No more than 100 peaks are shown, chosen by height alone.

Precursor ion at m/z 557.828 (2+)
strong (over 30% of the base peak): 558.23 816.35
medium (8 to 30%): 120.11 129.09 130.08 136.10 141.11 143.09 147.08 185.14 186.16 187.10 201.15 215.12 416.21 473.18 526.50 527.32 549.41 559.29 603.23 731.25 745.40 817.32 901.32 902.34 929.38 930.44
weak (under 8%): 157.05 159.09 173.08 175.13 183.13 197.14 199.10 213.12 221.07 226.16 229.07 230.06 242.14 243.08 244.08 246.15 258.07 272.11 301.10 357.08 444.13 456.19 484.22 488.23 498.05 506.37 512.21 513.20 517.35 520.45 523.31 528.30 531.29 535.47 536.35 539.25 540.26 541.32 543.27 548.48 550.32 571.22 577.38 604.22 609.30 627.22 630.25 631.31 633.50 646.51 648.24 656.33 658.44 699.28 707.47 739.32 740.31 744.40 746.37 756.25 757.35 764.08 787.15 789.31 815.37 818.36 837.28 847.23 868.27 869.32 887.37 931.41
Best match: (+57.02)-KLADVDGLVK
Confidence: 75%
Other contenders: K(+57.02)LADVDGLVK - 10%
The fragments leave the site open.
Measured neutral mass: 1113.641 Da
Peak assignments under the best match: 129.09 y1-H2O, 147.08 y1, 186.16 b1, 246.15 y2, 416.21 y4, 531.29 y5, 630.25 y6, 699.28 b6, 739.32 b7-NH3, 745.40 y7, 746.37 y7 isotope, 756.25 b7, 816.35 y8, 817.32 y8 isotope, 869.32 b8, 929.38 y9, 930.44 y9 isotope

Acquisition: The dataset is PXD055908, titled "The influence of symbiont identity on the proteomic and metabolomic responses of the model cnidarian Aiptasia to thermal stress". The origin of the sample is Exaiptasia diaphana. Sample details: material: host tissue fraction (symbionts removed). The digesting enzyme was trypsin. Instrument used: Orbitrap Fusion Lumos. Fragmentation used: HCD. Expect fragment mass errors of up to 0.5 m/z.